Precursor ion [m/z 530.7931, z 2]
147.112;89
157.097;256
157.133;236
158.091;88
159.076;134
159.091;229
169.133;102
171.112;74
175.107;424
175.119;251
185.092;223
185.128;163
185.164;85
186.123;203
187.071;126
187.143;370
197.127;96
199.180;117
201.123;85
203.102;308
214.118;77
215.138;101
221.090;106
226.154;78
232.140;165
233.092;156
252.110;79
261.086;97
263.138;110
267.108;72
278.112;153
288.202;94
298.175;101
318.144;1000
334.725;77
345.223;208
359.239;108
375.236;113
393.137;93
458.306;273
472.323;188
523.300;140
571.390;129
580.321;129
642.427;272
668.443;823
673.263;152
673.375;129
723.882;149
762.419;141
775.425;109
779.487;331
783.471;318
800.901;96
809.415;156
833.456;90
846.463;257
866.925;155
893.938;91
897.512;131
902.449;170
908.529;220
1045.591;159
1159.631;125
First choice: YNDPVLALR
Estimated probability: 99%
Formula: C48H77N13O14
Monoisotopic mass: 1059.5713 Da
Matched intensity: 22%
Protein match: Exocyst complex component Sec8 (PTTT1_LOCUS11858, A0A8J9SYZ9)
Protein positions: 407-415
Order not fixed by the main ion series: none
Labelled peaks:
147.112;89 [?]
157.097;256 [?]
157.133;236 [?]
158.091;88 [y1-NH3]
159.076;134 [?]
159.091;229 [?]
169.133;102 [?]
171.112;74 [?]
175.107;424 [?]
175.119;251 [y1]
185.092;223 [?]
185.128;163 [?]
185.164;85 [?]
186.123;203 [?]
187.071;126 [?]
187.143;370 [?]
197.127;96 [?]
199.180;117 [?]
201.123;85 [?]
203.102;308 [?]
214.118;77 [?]
215.138;101 [?]
221.090;106 [?]
226.154;78 [?]
232.140;165 [?]
233.092;156 [?]
252.110;79 [?]
261.086;97 [b2-NH3]
263.138;110 [?]
267.108;72 [?]
278.112;153 [b2]
288.202;94 [y2]
298.175;101 [?]
318.144;1000 [?]
334.725;77 [y6^2+]
345.223;208 [?]
359.239;108 [y3]
375.236;113 [?]
393.137;93 [b3]
458.306;273 [?]
472.323;188 [y4]
523.300;140 [?]
571.390;129 [y5]
580.321;129 [?]
642.427;272 [?]
668.443;823 [y6]
673.263;152 [?]
673.375;129 [?]
723.882;149 [?]
762.419;141 [?]
775.425;109 [?]
779.487;331 [?]
783.471;318 [y7]
800.901;96 [?]
809.415;156 [?]
833.456;90 [?]
846.463;257 [?]
866.925;155 [?]
893.938;91 [?]
897.512;131 [y8]
902.449;170 [?]
908.529;220 [?]
1045.591;159 [?]
1159.631;125 [?]
Likely interfering peptide: TTIADGNTWNHEHIALLGR, 4+, precursor 530.52. Ions: b2 203.102, y2 232.140, y3 345.223, y4 458.306, y6 642.427, y7 779.487, y8 908.529, y9 1045.591, y10 1159.631

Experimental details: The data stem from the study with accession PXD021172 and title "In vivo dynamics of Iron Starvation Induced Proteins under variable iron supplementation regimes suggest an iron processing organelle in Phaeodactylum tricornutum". The sample was prepared from Phaeodactylum tricornutum. The sample: material: cells. The proteins were cleaved with trypsin. The mass spectrometer used for acquisition was Q Exactive Plus.